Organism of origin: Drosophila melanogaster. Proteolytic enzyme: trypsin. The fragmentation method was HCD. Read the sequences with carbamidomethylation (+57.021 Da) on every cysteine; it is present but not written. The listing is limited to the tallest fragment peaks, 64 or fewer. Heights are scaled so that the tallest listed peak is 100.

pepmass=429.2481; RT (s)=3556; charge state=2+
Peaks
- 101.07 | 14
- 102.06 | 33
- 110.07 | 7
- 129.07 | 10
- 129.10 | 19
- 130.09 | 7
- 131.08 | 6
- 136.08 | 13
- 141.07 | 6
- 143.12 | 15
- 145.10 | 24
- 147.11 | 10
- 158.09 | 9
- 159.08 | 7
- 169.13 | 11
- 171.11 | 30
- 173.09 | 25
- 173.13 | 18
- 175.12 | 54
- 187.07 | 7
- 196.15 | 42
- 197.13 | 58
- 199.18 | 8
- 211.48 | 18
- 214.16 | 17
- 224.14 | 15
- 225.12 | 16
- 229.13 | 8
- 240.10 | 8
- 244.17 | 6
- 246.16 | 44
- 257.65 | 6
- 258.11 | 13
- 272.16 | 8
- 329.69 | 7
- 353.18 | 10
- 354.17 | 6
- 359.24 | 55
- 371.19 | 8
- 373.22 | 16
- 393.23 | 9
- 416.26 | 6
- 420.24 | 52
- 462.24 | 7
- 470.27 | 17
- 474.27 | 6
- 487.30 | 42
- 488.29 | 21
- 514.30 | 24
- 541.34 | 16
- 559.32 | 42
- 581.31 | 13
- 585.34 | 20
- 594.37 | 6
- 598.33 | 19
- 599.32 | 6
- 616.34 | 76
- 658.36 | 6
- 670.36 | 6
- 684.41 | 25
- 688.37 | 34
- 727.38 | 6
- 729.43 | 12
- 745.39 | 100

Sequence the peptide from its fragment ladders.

The neutral mass is 856.482 Da for the 2+ precursor at m/z 429.2481.

y ladder as read from the C-terminus, with water plus a proton (19.018) as the base:
y1 175.12: +156.10 = R
y2 246.16: +71.04 = A
y3 359.24: +113.08 = L/I
y4 487.30: +128.06 = Q
y5 616.34: +129.04 = E
y6 729.43: +113.09 = L/I
Last y ion to MH+: 128.06 = Q

QLEQLAR matches; calculated mass 856.477 Da. Caveat: nothing in these steps tells L from I.

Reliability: very high
Assigned peaks: a1 at 101.07, imm E at 102.06, y1-17 at 158.09, y1 at 175.12, a2 at 214.16, b2-18 at 224.14, b2-17 at 225.12, y2-17 at 229.13, y2 at 246.16, b3-18 at 353.18, b3-17 at 354.17, y3 at 359.24, b3 at 371.19, parent-18^2+ at 420.24, y4-17 at 470.27, y4 at 487.30, y5-18 at 598.33, y5-17 at 599.32, y5 at 616.34, y6 at 729.43
Another precursor seems to contribute: LGEAEIAR, charge 2, m/z 429.74; its peaks: b2 at 171.11, y4 at 488.29, y5 at 559.32, y6 at 688.37, y7 at 745.39